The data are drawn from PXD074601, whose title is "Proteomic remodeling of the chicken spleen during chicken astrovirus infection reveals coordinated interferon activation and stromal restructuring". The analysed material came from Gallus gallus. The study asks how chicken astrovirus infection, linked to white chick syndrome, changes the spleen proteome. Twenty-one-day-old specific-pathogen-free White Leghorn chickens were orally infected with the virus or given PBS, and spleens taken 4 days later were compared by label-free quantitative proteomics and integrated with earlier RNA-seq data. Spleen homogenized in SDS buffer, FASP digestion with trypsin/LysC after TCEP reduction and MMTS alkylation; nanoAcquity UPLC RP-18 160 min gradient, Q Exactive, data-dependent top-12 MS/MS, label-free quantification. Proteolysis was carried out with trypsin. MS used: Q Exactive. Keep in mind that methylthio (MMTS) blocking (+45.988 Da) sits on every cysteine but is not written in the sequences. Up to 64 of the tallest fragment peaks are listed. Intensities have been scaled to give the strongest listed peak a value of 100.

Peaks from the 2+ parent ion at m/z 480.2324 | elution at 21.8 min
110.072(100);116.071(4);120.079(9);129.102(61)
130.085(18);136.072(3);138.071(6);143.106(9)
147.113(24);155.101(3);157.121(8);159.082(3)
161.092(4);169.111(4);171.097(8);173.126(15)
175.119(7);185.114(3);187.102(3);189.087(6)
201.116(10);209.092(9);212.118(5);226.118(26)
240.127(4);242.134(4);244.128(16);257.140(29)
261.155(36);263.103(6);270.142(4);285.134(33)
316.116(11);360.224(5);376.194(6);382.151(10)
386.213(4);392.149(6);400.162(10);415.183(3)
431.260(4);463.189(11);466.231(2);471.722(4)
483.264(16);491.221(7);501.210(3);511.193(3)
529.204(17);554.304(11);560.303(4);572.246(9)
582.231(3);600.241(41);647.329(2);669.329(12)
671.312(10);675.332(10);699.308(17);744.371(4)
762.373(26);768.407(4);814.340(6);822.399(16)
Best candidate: HFDEAVNK (confidence 99%)
Modifications: none
Chemical formula: C42H62N12O14
Monoisotopic mass: 958.4508 Da
Cleavages seen: 7 of 7
Neutral mass: 958.450 Da
Peak identities:
110.072	imm. H
129.102	y1-H2O+
600.241	b5+
261.155	y2+
285.134	b2+
257.140	a2+
147.113	y1+
130.085	y1-NH3+
699.308	b6+
529.204	b4+
244.128	y2-NH3+
822.399	y7+
316.116	int. DEA
675.332	y6+
400.162	b3+
382.151	b3-H2O+
671.312	a6+
572.246	a5+
120.079	imm. F
263.103	int. FD
360.224	y3+
431.260	y4+
471.722	precursor-NH3++
560.303	y5+
415.183	int. DEAV
582.231	b5-H2O+
501.210	a4+
511.193	b4-H2O+